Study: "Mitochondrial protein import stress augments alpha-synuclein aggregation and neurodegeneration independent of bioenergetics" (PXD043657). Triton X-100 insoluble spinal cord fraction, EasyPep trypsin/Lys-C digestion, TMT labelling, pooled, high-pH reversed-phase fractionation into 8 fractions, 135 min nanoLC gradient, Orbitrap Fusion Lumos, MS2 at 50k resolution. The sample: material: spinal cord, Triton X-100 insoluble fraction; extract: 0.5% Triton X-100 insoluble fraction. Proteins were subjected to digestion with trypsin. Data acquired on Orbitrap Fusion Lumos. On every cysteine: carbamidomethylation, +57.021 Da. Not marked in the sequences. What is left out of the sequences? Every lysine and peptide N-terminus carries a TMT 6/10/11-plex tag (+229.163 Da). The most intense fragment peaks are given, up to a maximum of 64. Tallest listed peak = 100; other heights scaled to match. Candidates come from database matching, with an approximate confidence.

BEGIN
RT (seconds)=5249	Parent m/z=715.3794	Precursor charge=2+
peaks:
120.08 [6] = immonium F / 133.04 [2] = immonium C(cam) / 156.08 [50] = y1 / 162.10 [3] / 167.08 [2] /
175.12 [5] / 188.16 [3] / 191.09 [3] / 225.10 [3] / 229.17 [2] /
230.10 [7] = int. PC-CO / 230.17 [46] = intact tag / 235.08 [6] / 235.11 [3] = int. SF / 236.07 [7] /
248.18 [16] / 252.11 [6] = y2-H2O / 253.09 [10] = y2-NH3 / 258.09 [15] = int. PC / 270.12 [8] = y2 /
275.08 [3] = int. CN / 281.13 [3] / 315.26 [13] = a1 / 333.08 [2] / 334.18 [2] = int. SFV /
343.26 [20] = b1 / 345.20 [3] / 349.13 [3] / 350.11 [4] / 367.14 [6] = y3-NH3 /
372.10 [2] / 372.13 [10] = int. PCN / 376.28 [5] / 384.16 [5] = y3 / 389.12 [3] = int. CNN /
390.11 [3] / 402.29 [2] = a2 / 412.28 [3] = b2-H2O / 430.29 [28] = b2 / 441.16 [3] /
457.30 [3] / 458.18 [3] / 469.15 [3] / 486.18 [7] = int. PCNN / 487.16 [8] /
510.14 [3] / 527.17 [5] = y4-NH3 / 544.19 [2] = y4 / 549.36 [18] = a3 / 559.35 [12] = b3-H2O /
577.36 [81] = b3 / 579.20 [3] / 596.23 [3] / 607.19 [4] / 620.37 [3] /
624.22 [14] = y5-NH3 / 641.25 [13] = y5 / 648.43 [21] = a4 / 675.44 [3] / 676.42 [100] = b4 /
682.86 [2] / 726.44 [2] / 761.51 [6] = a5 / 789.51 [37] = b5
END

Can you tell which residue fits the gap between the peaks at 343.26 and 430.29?
The observed gap, 87.03, agrees with the residue mass of serine (S), 87.03.

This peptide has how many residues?
10 residues.

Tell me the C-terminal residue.
Histidine, H.

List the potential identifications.
ISFVIPCNNH (prob. 99%)

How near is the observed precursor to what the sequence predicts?
The computed m/z is 715.3766; the error is therefore +3.9 ppm.

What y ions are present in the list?
y1, y2, y3, y4 and y5.

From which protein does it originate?
Scrapie-responsive protein 1 (Scrg1, O88745), residues 89 to 98.

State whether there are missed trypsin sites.
The peptide contains none.